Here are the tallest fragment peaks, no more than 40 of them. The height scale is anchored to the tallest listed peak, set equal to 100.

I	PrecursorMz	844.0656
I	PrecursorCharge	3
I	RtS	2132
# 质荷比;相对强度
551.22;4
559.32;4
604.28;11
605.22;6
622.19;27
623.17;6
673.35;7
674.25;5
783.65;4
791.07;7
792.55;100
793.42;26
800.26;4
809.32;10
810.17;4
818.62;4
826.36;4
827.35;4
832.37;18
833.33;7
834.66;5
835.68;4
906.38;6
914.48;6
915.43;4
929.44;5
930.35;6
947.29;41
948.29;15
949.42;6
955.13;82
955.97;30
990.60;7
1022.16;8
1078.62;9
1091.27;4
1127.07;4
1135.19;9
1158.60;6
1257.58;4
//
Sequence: EC(cam)FNAPIDPNN(deam)VDEAGLNALIDK, 45%; or EC(cam)FNAPIDPN(deam)NVDEAGLNALIDK, 40%
These differ only in where the modification sits.
Protein: DUF6376 family protein (B2M23_13075, A0AAC9QUV8)
Residues: 114-136
Organism: Eubacterium limosum
Peak assignments under the best match: 551.22 -> b4, 559.32 -> y5, 604.28 -> b5-18, 622.19 -> b5, 623.17 -> b5 isotope, 673.35 -> y6, 792.55 -> y15^2+, 809.32 -> b14^2+, 832.37 -> b7, 833.33 -> b7 isotope, 906.38 -> y17^2+, 914.48 -> y9, 915.43 -> y9 isotope, 930.35 -> b8-17, 947.29 -> b8, 948.29 -> b8 isotope, 955.13 -> y18^2+, 990.60 -> y19^2+, 1078.62 -> b20^2+, 1135.19 -> b21^2+, 1257.58 -> y12

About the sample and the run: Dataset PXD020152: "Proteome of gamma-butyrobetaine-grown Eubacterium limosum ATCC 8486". Species of origin: Eubacterium limosum. Cleavage enzyme: trypsin. Spectra were acquired on Orbitrap Fusion. Fragments were measured at unit resolution, so match them within 0.5 m/z.